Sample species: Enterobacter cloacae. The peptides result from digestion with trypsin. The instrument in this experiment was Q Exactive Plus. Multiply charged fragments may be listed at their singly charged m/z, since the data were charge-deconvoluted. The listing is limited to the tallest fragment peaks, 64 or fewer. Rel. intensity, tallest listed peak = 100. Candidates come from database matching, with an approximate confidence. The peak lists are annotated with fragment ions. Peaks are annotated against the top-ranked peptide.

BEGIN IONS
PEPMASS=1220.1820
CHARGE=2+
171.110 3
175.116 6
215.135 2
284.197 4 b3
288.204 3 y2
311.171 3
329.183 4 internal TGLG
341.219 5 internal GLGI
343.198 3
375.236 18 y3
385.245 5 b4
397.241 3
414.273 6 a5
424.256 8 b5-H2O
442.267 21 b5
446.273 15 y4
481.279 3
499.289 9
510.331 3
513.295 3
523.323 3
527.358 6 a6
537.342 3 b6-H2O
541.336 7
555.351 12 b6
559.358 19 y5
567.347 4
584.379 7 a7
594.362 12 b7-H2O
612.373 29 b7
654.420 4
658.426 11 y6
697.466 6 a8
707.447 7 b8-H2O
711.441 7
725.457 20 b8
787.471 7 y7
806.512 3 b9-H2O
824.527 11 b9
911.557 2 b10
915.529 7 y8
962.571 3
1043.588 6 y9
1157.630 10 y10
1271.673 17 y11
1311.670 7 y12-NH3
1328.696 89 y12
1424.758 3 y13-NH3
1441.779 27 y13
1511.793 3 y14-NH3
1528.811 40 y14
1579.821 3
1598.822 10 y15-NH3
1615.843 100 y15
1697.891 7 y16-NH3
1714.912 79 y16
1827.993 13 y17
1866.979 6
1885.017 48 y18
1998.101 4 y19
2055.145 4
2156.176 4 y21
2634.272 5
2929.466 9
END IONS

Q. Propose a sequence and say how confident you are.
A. AVITGLGIVSSIGNNQQEVLASLR
Confidence: 99%
Close rivals: n/a